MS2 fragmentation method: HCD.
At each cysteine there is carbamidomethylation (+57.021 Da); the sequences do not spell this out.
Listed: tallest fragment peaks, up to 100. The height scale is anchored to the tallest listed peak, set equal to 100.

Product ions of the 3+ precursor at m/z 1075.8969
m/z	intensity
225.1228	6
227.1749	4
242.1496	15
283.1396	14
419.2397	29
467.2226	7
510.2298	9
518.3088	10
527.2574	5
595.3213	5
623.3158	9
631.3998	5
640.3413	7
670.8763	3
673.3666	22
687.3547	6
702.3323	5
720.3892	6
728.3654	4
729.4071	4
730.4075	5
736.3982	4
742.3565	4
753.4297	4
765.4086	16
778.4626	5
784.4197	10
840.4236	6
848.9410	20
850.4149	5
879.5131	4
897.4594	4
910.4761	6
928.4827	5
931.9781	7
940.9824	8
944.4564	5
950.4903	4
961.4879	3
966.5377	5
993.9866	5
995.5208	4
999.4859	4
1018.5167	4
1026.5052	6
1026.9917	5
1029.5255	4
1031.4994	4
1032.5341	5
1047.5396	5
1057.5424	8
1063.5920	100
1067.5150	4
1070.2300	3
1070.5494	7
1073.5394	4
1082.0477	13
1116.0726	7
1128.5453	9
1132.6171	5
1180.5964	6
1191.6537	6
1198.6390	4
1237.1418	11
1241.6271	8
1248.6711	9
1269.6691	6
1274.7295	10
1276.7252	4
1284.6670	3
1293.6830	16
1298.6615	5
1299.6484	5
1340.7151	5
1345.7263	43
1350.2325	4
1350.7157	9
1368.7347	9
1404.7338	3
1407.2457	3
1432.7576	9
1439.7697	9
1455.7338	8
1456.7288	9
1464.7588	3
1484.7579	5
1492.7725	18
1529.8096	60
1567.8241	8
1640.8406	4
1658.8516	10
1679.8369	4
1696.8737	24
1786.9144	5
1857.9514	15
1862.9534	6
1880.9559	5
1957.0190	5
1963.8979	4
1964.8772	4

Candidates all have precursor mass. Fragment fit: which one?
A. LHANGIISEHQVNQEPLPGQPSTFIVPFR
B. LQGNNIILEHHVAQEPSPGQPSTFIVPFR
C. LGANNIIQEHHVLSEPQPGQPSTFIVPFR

LQGNNIILEHHVAQEPSPGQPSTFIVPFR, listed as B. In terms of matched b and y ions, the counts are 14 for A, 43 for B and 20 for C.

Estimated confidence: 99%
Matched peaks: 419.2397 [y3], 518.3088 [y4], 631.3998 [y5], 778.4626 [y6], 879.5131 [y7], 966.5377 [y8], 1063.5920 [y9], 1191.6537 [y10], 1248.6711 [y11], 1345.7263 [y12], 673.3666 [y12(2+)], 1432.7576 [y13], 1529.8096 [y14], 765.4086 [y14(2+)], 1658.8516 [y15], 1786.9144 [y16], 1857.9514 [y17], 1957.0190 [y18], 1047.5396 [y19(2+)], 1116.0726 [y20(2+)], 1180.5964 [y21(2+)], 1237.1418 [y22(2+)], 1293.6830 [y23(2+)], 1350.2325 [y24(2+)], 1407.2457 [y25(2+)], 1492.7725 [y27(2+)], 995.5208 [y27(3+)], 242.1496 [b2], 527.2574 [b5], 640.3413 [b6], 753.4297 [b7], 1132.6171 [b10], 1269.6691 [b11], 1368.7347 [b12], 1439.7697 [b13], 720.3892 [b13(2+)], 1567.8241 [b14], 784.4197 [b14(2+)], 1696.8737 [b15], 848.9410 [b15(2+)], 897.4594 [b16(2+)], 1880.9559 [b17], 940.9824 [b17(2+)], 1082.0477 [b20(2+)], 1640.8406 [y15-H2O], 1284.6670 [y23-H2O(2+)], 1455.7338 [y26-NH3(2+)], 225.1228 [b2-NH3], 510.2298 [b5-NH3], 623.3158 [b6-NH3], 736.3982 [b7-NH3], 1350.7157 [b12-H2O], 1679.8369 [b15-NH3], 840.4236 [b15-NH3(2+)], 1862.9534 [b17-H2O], 931.9781 [b17-H2O(2+)], 1073.5394 [b20-NH3(2+)], 1070.2300 [prec-NH3(3+)], 227.1749 [int II], 283.1396 [int PGQ], 467.2226 [int PSPGQ]